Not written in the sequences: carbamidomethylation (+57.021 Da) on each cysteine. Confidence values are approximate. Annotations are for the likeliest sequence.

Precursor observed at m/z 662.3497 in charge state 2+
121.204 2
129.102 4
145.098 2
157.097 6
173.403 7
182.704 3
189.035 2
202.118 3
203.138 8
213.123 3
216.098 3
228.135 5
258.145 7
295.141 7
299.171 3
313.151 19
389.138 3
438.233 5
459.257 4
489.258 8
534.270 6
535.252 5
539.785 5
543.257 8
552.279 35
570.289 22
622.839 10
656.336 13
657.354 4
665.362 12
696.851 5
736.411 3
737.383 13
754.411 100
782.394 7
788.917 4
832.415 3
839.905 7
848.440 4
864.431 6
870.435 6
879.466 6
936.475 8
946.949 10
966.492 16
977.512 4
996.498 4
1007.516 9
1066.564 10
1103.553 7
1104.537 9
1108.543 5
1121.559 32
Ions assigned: 129.102 -> a2 | 157.097 -> b2 | 203.138 -> y2 | 216.098 -> int(SQ) | 228.135 -> int(NL) | 258.145 -> b3 | 295.141 -> int(PSQ-H2O) | 299.171 -> y3-H2O | 313.151 -> int(PSQ) | 438.233 -> int(PPTAA) | 459.257 -> y5 | 552.279 -> b6-H2O | 570.289 -> b6 | 657.354 -> y7 | 737.383 -> y8-NH3 | 754.411 -> y8 | 936.475 -> b10 | 1007.516 -> b11 | 1066.564 -> y11 | 1103.553 -> b12-H2O | 1104.537 -> b12-NH3 | 1121.559 -> b12
ID: GVTPSQPPTAANLA
Estimated confidence: almost certain, 99%
Monoisotopic mass: 1322.6830 Da; Precursor mass error: +1.4 ppm; Explained intensity: 64%; Backbone bonds with an ion: 8 of 13; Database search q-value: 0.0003; Protein's organism: Ferrimicrobium acidiphilum; Observed mass: 1322.685 Da; Specificity: one end was not made by the enzyme

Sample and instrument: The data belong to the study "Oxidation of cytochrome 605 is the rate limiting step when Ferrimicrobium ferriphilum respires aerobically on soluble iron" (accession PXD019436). The sample analysed here came from Ferrimicrobium acidiphilum DSM 19497. Conditions of this sample: strain: DSM 19497; material: cells. Proteins were proteolysed with trypsin. Tandem mass spectra were obtained on Orbitrap Fusion by means of HCD fragmentation.